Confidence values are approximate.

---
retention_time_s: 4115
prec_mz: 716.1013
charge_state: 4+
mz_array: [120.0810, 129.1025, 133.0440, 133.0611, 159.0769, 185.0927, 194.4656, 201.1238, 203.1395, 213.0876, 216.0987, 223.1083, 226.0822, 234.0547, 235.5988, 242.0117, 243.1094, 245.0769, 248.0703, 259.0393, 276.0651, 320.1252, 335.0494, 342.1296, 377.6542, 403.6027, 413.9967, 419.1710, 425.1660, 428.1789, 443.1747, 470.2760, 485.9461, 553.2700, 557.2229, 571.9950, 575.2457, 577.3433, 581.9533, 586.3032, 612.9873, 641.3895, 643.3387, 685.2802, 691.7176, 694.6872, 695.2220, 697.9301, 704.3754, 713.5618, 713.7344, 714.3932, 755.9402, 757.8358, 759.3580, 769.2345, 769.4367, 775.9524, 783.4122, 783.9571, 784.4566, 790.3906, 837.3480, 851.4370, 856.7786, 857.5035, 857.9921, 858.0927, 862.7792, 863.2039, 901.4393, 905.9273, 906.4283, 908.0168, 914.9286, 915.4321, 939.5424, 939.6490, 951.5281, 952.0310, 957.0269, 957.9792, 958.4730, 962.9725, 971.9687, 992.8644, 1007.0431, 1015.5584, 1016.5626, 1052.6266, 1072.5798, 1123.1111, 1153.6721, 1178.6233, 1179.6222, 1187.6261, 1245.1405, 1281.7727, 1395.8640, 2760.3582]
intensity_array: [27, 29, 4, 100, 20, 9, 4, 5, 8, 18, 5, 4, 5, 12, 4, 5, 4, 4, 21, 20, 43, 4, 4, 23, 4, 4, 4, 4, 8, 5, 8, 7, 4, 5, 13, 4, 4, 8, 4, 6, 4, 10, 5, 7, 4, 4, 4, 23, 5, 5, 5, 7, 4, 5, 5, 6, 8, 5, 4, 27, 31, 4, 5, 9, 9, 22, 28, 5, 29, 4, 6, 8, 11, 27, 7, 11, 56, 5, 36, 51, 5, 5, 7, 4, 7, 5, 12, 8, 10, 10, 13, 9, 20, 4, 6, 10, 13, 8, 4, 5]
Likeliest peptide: DC[Carbamidomethyl]PDETNQSTFGDIKTLPKKRTYF
Estimated probability: 99%
Modified residues: carbamidomethylation on C2
Cleavages seen: 17 of 23
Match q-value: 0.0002
Source protein: Kinesin-like protein KIF20B isoform X1 (LOC113499871, A0A7E5W7P1)
Precursor neutral mass: 2860.376 Da
Order not fixed by the main ion series: D1-C2, G12-D13, P18-K19, R21-F24
Matched peaks: 586.30 -> y4; 714.39 -> y5; 939.54 -> y7; 470.28 -> y7^2; 1052.63 -> y8; 1153.67 -> y9; 577.34 -> y9^2; 1281.77 -> y10; 641.39 -> y10^2; 697.93 -> y11^2; 783.96 -> y13^2; 572.00 -> y14^3; 908.02 -> y15^2; 951.53 -> y16^2; 1015.56 -> y17^2; 1072.58 -> y18^2; 1123.11 -> y19^2; 1187.63 -> y20^2; 1245.14 -> y21^2; 862.78 -> y22^3; 276.07 -> b2; 1007.04 -> y17-NH3^2; 1178.62 -> y20-H2O^2; 248.07 -> a2; 185.09 -> int PD-CO; 213.09 -> int PD; 216.10 -> int TN; 243.11 -> int NQ; 245.08 -> int DE; 320.13 -> int FGD; 342.13 -> int PDE; 443.17 -> int PDET; 557.22 -> int PDETN; 685.28 -> int PDETNQ; 120.08 -> immonium F; 133.04 -> immonium C(cam); 784.46 -> y13^2 13C; 952.03 -> y16^2 13C

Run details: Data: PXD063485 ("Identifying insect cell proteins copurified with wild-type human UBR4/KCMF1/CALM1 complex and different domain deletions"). Species: Trichoplusia ni. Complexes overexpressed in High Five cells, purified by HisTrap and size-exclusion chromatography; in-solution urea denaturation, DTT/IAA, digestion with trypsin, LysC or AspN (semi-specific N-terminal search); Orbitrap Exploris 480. Digestion was done with Asp-N. These are HCD spectra acquired on Orbitrap Exploris 480.